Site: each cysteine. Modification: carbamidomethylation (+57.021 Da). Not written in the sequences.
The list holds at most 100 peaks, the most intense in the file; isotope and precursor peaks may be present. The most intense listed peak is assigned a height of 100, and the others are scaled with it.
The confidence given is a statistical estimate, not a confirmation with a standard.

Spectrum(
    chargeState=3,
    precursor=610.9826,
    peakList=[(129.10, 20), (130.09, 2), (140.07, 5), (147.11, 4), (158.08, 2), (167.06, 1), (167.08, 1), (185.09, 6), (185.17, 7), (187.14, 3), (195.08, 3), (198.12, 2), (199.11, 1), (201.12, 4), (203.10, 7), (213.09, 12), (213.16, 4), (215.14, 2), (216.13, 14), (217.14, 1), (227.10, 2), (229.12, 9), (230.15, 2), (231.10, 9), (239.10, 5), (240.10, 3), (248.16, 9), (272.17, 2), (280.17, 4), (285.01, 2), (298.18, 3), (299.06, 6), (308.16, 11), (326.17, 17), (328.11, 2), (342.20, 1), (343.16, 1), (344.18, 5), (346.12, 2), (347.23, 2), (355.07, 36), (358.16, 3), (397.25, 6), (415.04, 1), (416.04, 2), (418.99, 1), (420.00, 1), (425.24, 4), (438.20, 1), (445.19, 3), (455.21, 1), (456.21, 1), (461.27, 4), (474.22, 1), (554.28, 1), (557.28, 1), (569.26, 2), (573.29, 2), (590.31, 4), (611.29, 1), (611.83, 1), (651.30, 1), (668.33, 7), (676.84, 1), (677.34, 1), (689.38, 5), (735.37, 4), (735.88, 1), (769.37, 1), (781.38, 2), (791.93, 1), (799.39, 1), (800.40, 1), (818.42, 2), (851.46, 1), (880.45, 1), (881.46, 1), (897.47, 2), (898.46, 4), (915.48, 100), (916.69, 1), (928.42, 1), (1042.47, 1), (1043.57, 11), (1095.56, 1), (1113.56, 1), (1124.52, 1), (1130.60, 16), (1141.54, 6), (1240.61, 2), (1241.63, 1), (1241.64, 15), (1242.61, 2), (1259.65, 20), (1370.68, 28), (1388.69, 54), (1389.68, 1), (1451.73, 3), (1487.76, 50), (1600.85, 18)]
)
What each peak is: 147.11 -> y1 +K; 248.16 -> y2 +T; 347.23 -> y3 +V; 461.27 -> y4 +N; 590.31 -> y5 +E; 689.38 -> y6 +V; 818.42 -> y7 +E; 915.48 -> y8 +P; 1043.57 -> y9 +K; 1130.60 -> y10 +S; 1259.65 -> y11 +E; 1388.69 -> y12 +E; 1487.76 -> y13 +V; 1600.85 -> y14 +I; 231.10 -> b2 +ET; 344.18 -> b3 +I; 1241.64 -> b11; 129.10 -> y1-H2O; 130.09 -> y1-NH3; 230.15 -> y2-H2O; 573.29 -> y5-NH3; 897.47 -> y8-H2O; 1242.61 -> y11-NH3; 735.37 -> y13-H2O++; 791.93 -> y14-H2O++; 213.09 -> b2-H2O; 326.17 -> b3-H2O; 425.24 -> b4-H2O; 898.46 -> b8-H2O; 676.84 -> b12-H2O++; 203.10 -> a2; 185.17 -> int(IV-CO); 187.14 -> int(TI-CO); 198.12 -> int(SK-H2O); 199.11 -> int(PE-CO); 201.12 -> int(VT); 213.16 -> int(IV); 215.14 -> int(TI); 216.13 -> int(SK); 227.10 -> int(PE); 229.12 -> int(VE); 328.11 -> int(EES-H2O); 342.20 -> int(IVE); 343.16 -> int(VEN); 346.12 -> int(EES); 358.16 -> int(VEE); 445.19 -> int(VEES); 455.21 -> int(PEVE); 474.22 -> int(EESK); 569.26 -> int(PEVEN); 668.33 -> int(PEVENV); 217.14 -> int(SK) M+1; 677.34 -> b12-H2O++ M+1; 1389.68 -> y12 M+1
Top hit: ETIVEESKPEVENVTK (secure, 99%)
Chemical formula: C78H131N19O31
Monoisotopic mass: 1829.9258 Da
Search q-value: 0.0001
From protein: Claspin-like (LOC113498472, A0A7E5W171)
Residues: 1972-1987
Protein's organism: Trichoplusia ni
Order not fixed by the main ion series: E1-T2

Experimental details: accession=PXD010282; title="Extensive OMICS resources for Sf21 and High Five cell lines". The study covers Spodoptera frugiperda and Trichoplusia ni. Sample conditions: strain: High Five; material: cells; extract: tryptic peptides, high pH reversed-phase prefractionated; method: MaxQuant Andromeda peak list, HCD FTMS. The enzyme used for digestion was trypsin. Multiply charged fragments may be listed at their singly charged m/z, since the data were charge-deconvoluted.